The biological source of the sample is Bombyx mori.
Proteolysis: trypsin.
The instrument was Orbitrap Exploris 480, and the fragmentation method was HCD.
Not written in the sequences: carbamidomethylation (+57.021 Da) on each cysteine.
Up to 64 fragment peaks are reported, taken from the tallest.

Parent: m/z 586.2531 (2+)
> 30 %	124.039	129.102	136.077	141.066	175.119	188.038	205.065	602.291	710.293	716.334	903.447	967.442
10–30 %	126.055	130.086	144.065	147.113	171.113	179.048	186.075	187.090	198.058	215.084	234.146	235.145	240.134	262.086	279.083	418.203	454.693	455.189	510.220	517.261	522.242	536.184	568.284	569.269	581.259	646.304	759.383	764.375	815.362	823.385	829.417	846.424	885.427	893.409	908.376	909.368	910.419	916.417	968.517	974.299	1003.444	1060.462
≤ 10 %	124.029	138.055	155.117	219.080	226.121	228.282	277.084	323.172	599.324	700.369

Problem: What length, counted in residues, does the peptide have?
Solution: Length: 11 residues.

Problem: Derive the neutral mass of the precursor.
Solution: Neutral mass: 1170.492 Da; formula: (m/z − 1.00728) × 2.

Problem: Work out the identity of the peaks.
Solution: {"147.113": "y1 +K", "234.146": "y2 +S", "510.220": "y4 +M[+15.9949]E", "581.259": "y5 +A", "710.293": "y6 +E", "823.385": "y7 +L", "910.419": "y8 +S", "967.442": "y9 +G", "205.065": "b2 +GM[+15.9949]", "262.086": "b3 +G", "129.102": "y1-H2O", "130.086": "y1-NH3", "517.261": "y5-CH4SO", "646.304": "y6-CH4SO", "846.424": "y8-CH4SO", "903.447": "y9-CH4SO", "141.066": "b2-CH4SO"}

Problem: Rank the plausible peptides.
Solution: GM[+15.9949]GSLEAM[+15.9949]ESK [very strong]